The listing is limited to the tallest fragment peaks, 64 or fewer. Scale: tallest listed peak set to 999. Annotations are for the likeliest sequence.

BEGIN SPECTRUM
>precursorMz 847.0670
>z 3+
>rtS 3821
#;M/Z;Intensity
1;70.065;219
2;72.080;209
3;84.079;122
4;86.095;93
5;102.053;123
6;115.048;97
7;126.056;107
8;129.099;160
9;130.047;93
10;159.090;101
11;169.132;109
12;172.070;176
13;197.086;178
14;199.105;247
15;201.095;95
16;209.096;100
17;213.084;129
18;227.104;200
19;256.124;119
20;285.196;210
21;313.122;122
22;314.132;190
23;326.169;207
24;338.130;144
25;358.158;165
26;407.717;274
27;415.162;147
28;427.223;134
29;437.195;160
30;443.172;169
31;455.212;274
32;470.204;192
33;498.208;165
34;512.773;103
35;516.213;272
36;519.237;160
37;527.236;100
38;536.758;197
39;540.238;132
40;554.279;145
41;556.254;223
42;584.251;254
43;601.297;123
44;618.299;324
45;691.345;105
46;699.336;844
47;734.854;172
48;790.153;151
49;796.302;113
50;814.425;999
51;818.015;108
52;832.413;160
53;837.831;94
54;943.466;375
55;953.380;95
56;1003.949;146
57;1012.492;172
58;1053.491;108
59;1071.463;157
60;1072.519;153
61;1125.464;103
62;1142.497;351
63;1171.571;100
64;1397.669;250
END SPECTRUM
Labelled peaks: y4 at 519.237, y5 +V at 618.299, y7 +PV at 814.425, y7(2+) at 407.717, y8 +E at 943.466, y9 +E at 1072.519, y9(2+) at 536.758, y10 +V at 1171.571, y12 +PE at 1397.669, y12(2+) at 699.336, y13(2+) +A at 734.854, y18(2+) at 1012.492, b2 +GN at 172.070, b4 +WG at 415.162, b5 +T at 516.213, b10 at 1071.463, b11 +A at 1142.497, b5-H2O at 498.208, b11-NH3 at 1125.464, int. TP at 199.105, int. PTD at 314.132, int. PEV at 326.169, int. DEI at 358.158, int. PTDE at 443.172, int. PEVE at 455.212, int. PTDEI at 556.254, int. PEVEE at 584.251, Imm-P at 70.065, Imm-V at 72.080, Imm-K-NH3 at 84.079, Imm-L/I at 86.095, Imm-E at 102.053, Imm-W at 159.090
Likeliest peptide: GNWGTPTDEIAPEVEEPVVENEK - 0.90
Chemical formula: C110H167N27O42
Error: +1.2 ppm
Share of listed intensity explained: 66%
Protein match: Hyaluronan/mRNA-binding protein domain-containing protein (L484_024026, W9RPW5)
Neutral mass: 2538.179 Da
Residues the ladder does not order: G1-N2, W3-G4, P6-I10, P12-E13, P17-V18, E20-K23

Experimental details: The analysed material came from Morus alba. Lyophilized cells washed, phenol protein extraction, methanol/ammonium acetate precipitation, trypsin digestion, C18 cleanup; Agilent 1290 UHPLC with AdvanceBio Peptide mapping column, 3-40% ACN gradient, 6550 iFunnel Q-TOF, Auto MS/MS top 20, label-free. Conditions of this sample: material: suspension culture cells; extract: total protein, phenol extraction, tryptic digest. The enzyme used for digestion was trypsin. How were the spectra acquired? On 6550 iFunnel Q-TOF LC/MS, using CID.